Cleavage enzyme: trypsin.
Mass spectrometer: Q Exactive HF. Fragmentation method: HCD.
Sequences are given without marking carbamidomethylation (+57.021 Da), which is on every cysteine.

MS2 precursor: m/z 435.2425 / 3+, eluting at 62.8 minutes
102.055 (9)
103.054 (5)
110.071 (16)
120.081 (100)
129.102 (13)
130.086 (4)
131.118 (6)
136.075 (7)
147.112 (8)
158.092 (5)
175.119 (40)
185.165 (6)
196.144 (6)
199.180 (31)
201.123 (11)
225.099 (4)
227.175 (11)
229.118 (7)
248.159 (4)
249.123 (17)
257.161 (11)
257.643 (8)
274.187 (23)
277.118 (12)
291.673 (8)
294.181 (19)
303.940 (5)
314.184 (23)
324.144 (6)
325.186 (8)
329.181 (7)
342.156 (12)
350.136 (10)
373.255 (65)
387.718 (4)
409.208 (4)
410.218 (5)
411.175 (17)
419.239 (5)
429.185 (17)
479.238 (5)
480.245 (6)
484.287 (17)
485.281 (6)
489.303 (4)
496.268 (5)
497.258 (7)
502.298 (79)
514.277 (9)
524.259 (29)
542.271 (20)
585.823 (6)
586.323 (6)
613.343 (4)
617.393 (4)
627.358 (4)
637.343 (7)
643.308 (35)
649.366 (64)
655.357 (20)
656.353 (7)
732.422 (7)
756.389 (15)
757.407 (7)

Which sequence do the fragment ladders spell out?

The precursor, m/z 435.2425 with charge state 3+, has neutral mass 1302.706 Da.

Starting from water plus a proton (19.018), the y series reads from the C-terminus:
y1 175.119: +156.101 = R
y2 274.187: +99.068 = V
y3 373.255: +99.068 = V
y4 502.298: +129.043 = E
y5 649.366: +147.068 = F
From the last y ion up to MH+: 654.35 = residues not identified by this step

b-ion series, N-terminus onward, starting at 1.007 (a proton):
b? 342.156: +341.149 = residues not identified by this step
b? 429.185: +87.029 = S
b? 542.271: +113.086 = L/I
b? 655.357: +113.086 = L/I

Combined: {341.149}SLLFEVVR. These steps give only the mass of each gap. L stands for leucine or isoleucine, which have the same mass.

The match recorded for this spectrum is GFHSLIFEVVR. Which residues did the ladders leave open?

341.149 Da is GFH, whose residues add up to 341.149.
The whole peptide comes to 1302.708 Da, against 1302.706 measured.

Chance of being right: 0.99
Explained peaks: 175.119 is y(1); 274.187 is y(2); 373.255 is y(3); 502.298 is y(4); 649.366 is y(5); 325.186 is y(5)^2; 342.156 is b(3); 429.185 is b(4); 542.271 is b(5); 655.357 is b(6); 158.092 is y(1)-17; 257.161 is y(2)-17; 484.287 is y(4)-18; 324.144 is b(3)-18; 411.175 is b(4)-18; 524.259 is b(5)-18; 637.343 is b(6)-18; 514.277 is a(5); 627.358 is a(6); 201.123 is internal SL; 225.099 is internal HS; 229.118 is internal EV; 249.123 is internal FE-28; 277.118 is internal FE; 102.055 is E immonium; 110.071 is H immonium; 120.081 is F immonium
Likely interfering peptide: ILYADFK [z=2] - 147.112 is y(1); 227.175 is b(2); 294.181 is y(2); 409.208 is y(3); 480.245 is y(4); 643.308 is y(5); 756.389 is y(6)